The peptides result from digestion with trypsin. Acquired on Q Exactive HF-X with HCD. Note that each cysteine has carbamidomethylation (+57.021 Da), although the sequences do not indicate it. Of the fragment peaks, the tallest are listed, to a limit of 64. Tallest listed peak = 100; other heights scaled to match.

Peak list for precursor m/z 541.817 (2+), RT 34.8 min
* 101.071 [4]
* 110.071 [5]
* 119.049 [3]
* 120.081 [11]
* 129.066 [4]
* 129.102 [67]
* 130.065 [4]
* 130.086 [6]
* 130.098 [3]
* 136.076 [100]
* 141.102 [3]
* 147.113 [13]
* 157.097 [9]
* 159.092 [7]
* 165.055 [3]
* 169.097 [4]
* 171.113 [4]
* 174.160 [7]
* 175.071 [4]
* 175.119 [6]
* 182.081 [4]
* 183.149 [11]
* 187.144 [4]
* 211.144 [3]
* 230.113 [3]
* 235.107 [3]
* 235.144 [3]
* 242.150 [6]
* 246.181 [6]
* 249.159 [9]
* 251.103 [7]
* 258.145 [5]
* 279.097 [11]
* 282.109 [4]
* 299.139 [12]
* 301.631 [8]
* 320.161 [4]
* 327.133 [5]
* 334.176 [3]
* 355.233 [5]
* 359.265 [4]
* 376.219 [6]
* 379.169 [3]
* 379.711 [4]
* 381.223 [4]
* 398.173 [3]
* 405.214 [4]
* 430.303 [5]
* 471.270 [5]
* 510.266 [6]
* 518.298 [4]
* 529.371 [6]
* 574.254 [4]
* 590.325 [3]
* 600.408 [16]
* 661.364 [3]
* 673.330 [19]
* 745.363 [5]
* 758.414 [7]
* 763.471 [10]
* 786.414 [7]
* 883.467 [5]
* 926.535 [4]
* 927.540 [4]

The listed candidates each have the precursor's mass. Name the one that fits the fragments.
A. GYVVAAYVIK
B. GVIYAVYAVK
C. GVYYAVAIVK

GVYYAVAIVK, choice C.

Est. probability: 0.99
Fragment matches: 136.076 (imm(Y)); 129.102 (a2+); 600.408 (y6+); 147.113 (y1+); 299.139 (int YY-CO); 763.471 (y7+); 157.097 (b2+); 242.150 (int AVA); 529.371 (y5+); 246.181 (y2+); 130.086 (y1-NH3+); 430.303 (y4+); 327.133 (int YY); 355.233 (int AVAI); 405.214 (int YAVA); 171.113 (int AV); 927.540 (y8+ isotope); 320.161 (b3+); 926.535 (y8+); 359.265 (y3+); 334.176 (int YAV); 235.107 (int YA); 398.173 (int YYA)